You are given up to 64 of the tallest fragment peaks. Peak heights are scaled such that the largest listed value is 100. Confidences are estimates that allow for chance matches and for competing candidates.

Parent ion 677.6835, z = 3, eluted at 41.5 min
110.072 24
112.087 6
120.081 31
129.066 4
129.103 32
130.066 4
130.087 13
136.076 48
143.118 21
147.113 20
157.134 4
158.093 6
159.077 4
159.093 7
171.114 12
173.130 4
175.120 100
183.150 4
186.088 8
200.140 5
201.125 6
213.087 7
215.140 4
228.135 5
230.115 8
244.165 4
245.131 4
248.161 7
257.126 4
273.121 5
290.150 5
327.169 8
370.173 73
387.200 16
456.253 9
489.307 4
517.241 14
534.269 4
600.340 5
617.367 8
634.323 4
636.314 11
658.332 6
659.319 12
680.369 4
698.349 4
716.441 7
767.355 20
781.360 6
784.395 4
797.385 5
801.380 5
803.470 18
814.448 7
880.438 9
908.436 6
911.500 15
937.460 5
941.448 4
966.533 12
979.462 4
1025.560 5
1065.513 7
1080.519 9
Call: VAVHNDMLGQYSVQQLTK
Certainty: 99%
Calculated monoisotopic mass: 2030.0255 Da
Precursor mass error: +1.6 ppm
Observed mass: 2030.029 Da
Residues the ladder does not order: V1-A2, V3-D6, Q15-L16
Annotation:
136.076 immonium Y
129.103 y1-H2O
110.072 immonium H
143.118 a2
767.355 b7
147.113 y1
803.470 y7
130.087 y1-NH3
171.114 b2
966.533 y8
636.314 b6
880.438 b8
617.367 y5
716.441 y6
248.161 y2
1065.513 b10
937.460 b9
600.340 y5-NH3
489.307 y4

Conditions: The proteins had been digested by trypsin. Ion dissociation was performed by HCD.